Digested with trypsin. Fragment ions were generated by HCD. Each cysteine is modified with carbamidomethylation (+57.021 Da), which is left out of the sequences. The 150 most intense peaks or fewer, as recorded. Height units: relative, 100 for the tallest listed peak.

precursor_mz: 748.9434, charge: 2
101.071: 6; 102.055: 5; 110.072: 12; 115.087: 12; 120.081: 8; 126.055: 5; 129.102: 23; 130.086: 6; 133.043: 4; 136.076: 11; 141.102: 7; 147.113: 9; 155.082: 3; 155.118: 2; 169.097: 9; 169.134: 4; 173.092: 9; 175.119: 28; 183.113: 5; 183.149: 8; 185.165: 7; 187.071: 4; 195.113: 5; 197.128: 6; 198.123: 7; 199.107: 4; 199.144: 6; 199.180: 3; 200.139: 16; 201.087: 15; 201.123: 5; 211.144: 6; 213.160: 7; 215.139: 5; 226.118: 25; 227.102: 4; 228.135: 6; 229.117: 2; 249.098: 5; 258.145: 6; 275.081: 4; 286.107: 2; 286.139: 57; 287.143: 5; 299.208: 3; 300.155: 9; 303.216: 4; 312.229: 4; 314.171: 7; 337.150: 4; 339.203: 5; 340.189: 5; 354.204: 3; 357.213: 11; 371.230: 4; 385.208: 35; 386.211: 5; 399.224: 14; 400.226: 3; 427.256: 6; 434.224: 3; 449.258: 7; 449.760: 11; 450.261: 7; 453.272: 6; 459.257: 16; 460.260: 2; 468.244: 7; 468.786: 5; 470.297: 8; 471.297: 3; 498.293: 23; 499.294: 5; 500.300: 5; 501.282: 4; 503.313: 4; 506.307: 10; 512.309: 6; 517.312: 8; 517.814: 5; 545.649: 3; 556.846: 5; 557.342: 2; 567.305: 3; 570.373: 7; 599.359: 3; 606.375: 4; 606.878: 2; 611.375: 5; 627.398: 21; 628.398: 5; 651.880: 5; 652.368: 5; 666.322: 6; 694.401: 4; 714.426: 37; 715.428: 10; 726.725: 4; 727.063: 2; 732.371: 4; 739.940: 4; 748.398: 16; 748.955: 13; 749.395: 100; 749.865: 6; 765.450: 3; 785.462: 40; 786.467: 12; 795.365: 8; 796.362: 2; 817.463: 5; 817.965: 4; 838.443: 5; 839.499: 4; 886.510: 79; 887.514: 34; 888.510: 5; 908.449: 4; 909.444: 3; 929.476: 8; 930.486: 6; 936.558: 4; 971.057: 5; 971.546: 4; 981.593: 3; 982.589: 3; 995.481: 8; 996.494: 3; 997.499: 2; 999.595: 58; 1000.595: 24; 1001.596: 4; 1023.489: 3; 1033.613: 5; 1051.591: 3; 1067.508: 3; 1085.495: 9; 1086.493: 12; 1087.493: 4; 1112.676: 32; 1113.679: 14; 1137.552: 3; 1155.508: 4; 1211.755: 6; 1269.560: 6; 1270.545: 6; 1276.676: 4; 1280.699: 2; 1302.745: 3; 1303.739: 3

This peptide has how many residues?
15 residues long.

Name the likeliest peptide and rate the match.
ADVVLLTASGPAVKR, 99%

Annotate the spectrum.
175.119 = y1; 303.216 = y2; 570.373 = y5; 627.398 = y6; 714.426 = y7; 785.462 = y8; 886.510 = y9; 999.595 = y10; 500.300 = y10^2; 1112.676 = y11; 556.846 = y11^2; 1211.755 = y12; 606.375 = y12^2; 187.071 = b2; 286.139 = b3; 385.208 = b4; 498.293 = b5; 611.375 = b6; 981.593 = y10-H2O; 765.450 = b8-H2O; 258.145 = a3; 357.213 = a4; 470.297 = a5; 739.940 = parent-H2O^2; 141.102 = int PA-CO; 155.082 = int GP; 169.097 = int PA; 173.092 = int TA; 185.165 = int VL-CO; 197.128 = int LT-H2O; 199.144 = int VV; 213.160 = int VL; 215.139 = int LT; 226.118 = int GPA; 299.208 = int AVK; 312.229 = int VVL; 314.171 = int DVV; 427.256 = int DVVL; 287.143 = b3 M+1; 386.211 = b4 M+1; 471.297 = a5 M+1; 499.294 = b5 M+1; 606.878 = y12^2 M+1; 628.398 = y6 M+1; 715.428 = y7 M+1; 786.467 = y8 M+1; 887.514 = y9 M+1; 888.510 = y9 M+2; 982.589 = y10-H2O M+1; 1000.595 = y10 M+1; 1001.596 = y10 M+2; 1113.679 = y11 M+1

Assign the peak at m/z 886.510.
The ion y9 accounts for m/z 886.510: the last 9 residues (TASGPAVKR), charge 1+.

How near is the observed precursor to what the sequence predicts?
From the calculated m/z, 748.9434, an error of 0.0 ppm follows.

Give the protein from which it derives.
L-amino-acid oxidase (IL4I1, Q96RQ9), residues 315 to 329.

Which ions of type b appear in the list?
b2, b3, b4, b5 and b6.